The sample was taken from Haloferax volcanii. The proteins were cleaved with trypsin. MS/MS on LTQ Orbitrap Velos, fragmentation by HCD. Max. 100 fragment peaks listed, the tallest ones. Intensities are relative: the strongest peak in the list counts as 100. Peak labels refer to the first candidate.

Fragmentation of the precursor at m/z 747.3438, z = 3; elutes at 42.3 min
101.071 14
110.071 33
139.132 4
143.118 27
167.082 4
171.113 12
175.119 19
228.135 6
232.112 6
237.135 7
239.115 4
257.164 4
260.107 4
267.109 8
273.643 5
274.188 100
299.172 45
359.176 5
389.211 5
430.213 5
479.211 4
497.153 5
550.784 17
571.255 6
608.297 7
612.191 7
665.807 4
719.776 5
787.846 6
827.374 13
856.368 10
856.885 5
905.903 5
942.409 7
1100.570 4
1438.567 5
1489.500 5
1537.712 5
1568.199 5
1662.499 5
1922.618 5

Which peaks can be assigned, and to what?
[(175.119, "y1 +R"), (274.188, "y2 +V"), (389.211, "y3 +D"), (1100.570, "y9"), (550.784, "y9 2+"), (608.297, "y10 2+ +N[Deamidated]"), (665.807, "y11 2+ +D"), (787.846, "y13 2+ +ED"), (856.368, "y14 2+ +H"), (905.903, "y15 2+ +V"), (171.113, "b2 +AV"), (299.172, "b3 +Q"), (430.213, "b4 +M"), (257.164, "y2-NH3"), (143.118, "a2"), (228.135, "internal-VQ"), (232.112, "internal-QM-CO"), (237.135, "internal-VH"), (239.115, "internal-HE-CO"), (260.107, "internal-QM"), (267.109, "internal-HE"), (359.176, "internal-VQM"), (101.071, "imm. Q"), (110.071, "imm. H")]

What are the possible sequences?
AVQMVHEDDN[Deamidated]GVFHRDDVR
Probability correct: 0.99

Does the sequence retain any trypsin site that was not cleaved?
The enzyme failed to cut after R15, giving a count of 1.

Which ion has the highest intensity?
The peak at m/z 274.188 is y2: the last 2 residues (VR), charge 1+.